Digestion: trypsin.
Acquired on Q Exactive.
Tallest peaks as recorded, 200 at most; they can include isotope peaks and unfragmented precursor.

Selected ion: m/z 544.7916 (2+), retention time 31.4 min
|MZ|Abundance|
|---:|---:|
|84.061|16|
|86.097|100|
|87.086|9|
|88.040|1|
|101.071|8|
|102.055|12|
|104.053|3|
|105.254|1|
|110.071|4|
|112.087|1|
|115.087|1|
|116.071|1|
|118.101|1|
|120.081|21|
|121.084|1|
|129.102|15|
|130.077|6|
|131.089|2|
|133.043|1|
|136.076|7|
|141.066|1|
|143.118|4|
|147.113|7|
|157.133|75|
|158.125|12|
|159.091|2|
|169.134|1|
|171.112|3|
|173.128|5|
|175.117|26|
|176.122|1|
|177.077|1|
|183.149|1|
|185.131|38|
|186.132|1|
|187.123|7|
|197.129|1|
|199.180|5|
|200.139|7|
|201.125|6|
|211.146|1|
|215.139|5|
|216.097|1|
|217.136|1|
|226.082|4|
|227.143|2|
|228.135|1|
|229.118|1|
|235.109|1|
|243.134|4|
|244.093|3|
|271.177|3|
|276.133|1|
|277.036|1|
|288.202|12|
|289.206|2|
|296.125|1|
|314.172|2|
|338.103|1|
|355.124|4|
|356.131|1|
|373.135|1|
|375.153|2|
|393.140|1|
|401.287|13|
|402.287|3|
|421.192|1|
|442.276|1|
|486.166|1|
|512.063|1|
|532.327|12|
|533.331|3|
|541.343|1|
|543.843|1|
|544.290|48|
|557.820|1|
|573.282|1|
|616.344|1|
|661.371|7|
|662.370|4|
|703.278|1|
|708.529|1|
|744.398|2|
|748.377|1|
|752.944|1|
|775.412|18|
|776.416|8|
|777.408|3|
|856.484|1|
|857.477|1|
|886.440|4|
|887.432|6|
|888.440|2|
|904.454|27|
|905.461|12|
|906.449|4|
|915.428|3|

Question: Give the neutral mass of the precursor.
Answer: 1087.569 Da. Working: subtract the proton mass 1.00728 from the m/z, then multiply by 2.

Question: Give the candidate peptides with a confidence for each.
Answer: ALENEMLLR
ID confidence: near certain

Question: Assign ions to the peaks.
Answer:
- y1 +R, 175.12
- y2 +L, 288.20
- y3 +L, 401.29
- y4 +M, 532.33
- y5 +E, 661.37
- y6 +N, 775.41
- y7 +E, 904.45
- b2 +AL, 185.13
- b3 +E, 314.17
- y2-NH3, 271.18
- y7-H2O, 886.44
- y7-NH3, 887.43
- a2, 157.13
- int(LE-CO), 215.14
- int(EN-CO), 216.10
- int(EN-H2O), 226.08
- int(LE), 243.13
- int(EN), 244.09
- int(ENE-H2O), 355.12
- int(ENE), 373.14
- imm(L/I), 86.10
- imm(E), 102.06
- imm(M), 104.05
- imm(R-NH3), 112.09
- y1 isotope, 176.12
- b2 isotope, 186.13
- y2 isotope, 289.21
- int(ENE-H2O) isotope, 356.13
- y3 isotope, 402.29
- y4 isotope, 533.33
- y5 isotope, 662.37
- y6 isotope, 776.42
- y7-NH3 isotope, 888.44
- y7 isotope, 905.46

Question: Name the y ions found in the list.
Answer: y1, y2, y3, y4, y5, y6 and y7.

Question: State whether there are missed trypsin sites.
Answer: Count: 0.

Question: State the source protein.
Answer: Sucrose synthase (GSMUA_204730.1, A0A804I7E6, Musa acuminata), residues 314 to 322; it is shared, with other genes numbering 12.